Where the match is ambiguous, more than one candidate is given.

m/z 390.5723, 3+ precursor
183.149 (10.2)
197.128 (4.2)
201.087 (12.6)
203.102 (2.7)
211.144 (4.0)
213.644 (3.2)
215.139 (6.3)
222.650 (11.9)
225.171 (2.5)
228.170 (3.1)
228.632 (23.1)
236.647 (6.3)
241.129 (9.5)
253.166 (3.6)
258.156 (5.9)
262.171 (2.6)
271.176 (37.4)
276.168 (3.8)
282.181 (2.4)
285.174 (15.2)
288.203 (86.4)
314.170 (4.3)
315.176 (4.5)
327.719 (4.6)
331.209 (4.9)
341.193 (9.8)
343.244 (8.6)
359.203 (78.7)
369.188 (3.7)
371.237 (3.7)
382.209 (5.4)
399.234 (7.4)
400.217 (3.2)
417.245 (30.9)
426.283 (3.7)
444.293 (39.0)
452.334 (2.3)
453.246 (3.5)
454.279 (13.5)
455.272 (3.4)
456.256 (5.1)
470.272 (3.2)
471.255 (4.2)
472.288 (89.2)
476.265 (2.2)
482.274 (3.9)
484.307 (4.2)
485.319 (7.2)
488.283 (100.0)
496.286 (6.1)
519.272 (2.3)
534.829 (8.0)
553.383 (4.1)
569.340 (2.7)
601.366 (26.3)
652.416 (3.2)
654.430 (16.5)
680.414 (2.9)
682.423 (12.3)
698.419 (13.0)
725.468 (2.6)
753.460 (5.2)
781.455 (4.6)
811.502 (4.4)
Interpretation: TTRLPLAELR
ID confidence: near certain, 99%
Modified residues: none
Molecular formula: C51H92N16O15
Calculated monoisotopic mass: 1168.6928 Da
Bond coverage: 8 of 9
Taxon: Leishmania mexicana
Ions assigned:
288.20 → y2
417.25 → y3
488.28 → y4
601.37 → y5
698.42 → y6
811.50 → y7
484.31 → y8++
534.83 → y9++
203.10 → b2
359.20 → b3
472.29 → b4
236.65 → b4++
569.34 → b5
285.17 → b5++
682.42 → b6
753.46 → b7
271.18 → y2-NH3
399.23 → y3-H2O
400.22 → y3-NH3
470.27 → y4-H2O
471.26 → y4-NH3
680.41 → y6-H2O
341.19 → b3-H2O
454.28 → b4-H2O
276.17 → b5-H2O++
331.21 → a3
444.29 → a4
654.43 → a6
725.47 → a7
183.15 → internal LP-CO
201.09 → internal AE
211.14 → internal LP
258.16 → internal TR
282.18 → internal PLA
314.17 → internal LAE
371.24 → internal TRL

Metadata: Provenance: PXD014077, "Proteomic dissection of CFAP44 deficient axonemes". The biological material was derived from Leishmania mexicana MHOM/GT/2001/U1103. Sample details: strain: MHOM/GT/2001/U1103 Cas9 T7; material: flagellar skeletons (axonemes) of promastigotes; genotype: parental (Cas9 T7); extract: detergent- and salt-insoluble flagellar skeleton fraction. The sample was digested using trypsin. Acquired on Q Exactive with HCD.